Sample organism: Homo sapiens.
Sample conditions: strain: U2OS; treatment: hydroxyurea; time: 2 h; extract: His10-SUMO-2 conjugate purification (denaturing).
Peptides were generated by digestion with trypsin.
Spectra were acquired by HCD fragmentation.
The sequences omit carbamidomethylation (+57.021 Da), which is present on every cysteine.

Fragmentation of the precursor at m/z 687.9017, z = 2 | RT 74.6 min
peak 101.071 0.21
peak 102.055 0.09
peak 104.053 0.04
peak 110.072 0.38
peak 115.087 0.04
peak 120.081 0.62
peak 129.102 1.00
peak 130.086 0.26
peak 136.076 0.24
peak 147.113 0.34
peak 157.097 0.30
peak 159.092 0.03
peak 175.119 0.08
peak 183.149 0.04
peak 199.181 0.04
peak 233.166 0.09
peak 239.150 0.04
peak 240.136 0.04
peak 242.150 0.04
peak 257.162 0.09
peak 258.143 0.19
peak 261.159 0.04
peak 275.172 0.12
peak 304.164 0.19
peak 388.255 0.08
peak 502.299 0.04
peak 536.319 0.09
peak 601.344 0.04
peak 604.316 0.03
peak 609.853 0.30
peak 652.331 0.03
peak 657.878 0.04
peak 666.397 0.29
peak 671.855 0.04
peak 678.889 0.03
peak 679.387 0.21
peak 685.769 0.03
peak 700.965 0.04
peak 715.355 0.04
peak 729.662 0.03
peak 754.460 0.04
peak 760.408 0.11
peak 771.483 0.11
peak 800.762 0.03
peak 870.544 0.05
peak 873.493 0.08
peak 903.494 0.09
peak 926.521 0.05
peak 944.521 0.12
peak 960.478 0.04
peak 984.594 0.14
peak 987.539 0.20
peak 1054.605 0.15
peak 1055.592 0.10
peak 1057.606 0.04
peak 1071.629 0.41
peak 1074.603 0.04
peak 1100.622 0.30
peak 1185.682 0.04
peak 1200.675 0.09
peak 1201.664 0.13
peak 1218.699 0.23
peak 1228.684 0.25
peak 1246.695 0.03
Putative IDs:
- (+43.01)-IFSNVRINLQK - good, 90%
Modified residues: carbamylation on the N-terminus | Precursor mass error: +7.9 ppm | Matched intensity: 73% | Bonds covered: 9 of 10 | Protein match: Caveolin-1 (CAV1, Q03135) | Protein's organism: Homo sapiens
Annotated peaks:
- imm Q, 101.071
- imm F, 120.081
- a1, 129.102
- y1-NH3, 130.086
- y1, 147.113
- b1, 157.097
- int LQ, 242.150
- y2-H2O, 257.162
- y2-NH3, 258.143
- y2, 275.172
- b2, 304.164
- y3, 388.255
- y4, 502.299
- y9^2, 536.319
- y10-NH3^2, 601.344
- b5, 604.316
- y10^2, 609.853
- p-H2O^2, 678.889
- p-NH3^2, 679.387
- y6-NH3, 754.460
- b6, 760.408
- y6, 771.483
- b7, 873.493
- y8, 984.594
- b8, 987.539
- y9-NH3, 1054.605
- y9, 1071.629
- b9, 1100.622
- y10-H2O, 1200.675
- y10-NH3, 1201.664
- y10, 1218.699
- b10, 1228.684